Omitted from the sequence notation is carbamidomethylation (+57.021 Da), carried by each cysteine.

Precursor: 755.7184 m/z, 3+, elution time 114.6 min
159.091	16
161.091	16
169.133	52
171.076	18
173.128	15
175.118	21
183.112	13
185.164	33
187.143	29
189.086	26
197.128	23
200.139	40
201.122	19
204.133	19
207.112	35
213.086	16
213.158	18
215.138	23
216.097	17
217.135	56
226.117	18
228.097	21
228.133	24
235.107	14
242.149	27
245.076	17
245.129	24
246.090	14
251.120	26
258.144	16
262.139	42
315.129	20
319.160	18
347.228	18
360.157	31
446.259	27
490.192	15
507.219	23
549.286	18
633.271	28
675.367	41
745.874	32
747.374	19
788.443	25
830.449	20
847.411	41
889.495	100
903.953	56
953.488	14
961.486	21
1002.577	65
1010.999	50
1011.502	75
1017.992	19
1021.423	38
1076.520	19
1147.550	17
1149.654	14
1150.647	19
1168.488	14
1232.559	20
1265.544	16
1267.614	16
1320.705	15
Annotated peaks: y3 +SLK at 347.23, y5 +SD at 549.29, y16²⁺ at 847.41, y17²⁺ +I at 903.95, y18²⁺ +V at 953.49, y19²⁺ +D at 1011.00, y20²⁺ +M at 1076.52, b2 +IM at 245.13, b3 +D at 360.16, y11-H2O at 1232.56, a2 at 217.14, y19²⁺+i at 1011.50
ID: IMDVISTAAIDRDVTDSDSLK - 90%
Backbone bonds with an ion: 7 of 20 | Measured neutral mass: 2264.133 Da
Probable second peptide in the scan: STGNFLTLTQAIDK (2+), giving b2 at 189.09, y2 at 262.14, y4 at 446.26, b5 at 507.22, y6 at 675.37, y7 at 788.44, y8 at 889.50, y9 at 1002.58, y12 at 1320.71

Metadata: The sample originates from Sparus aurata. Sample details: material: skin mucus; treatment: hypoxia. The protein sample was treated with trypsin for digestion. Acquired on Q Exactive.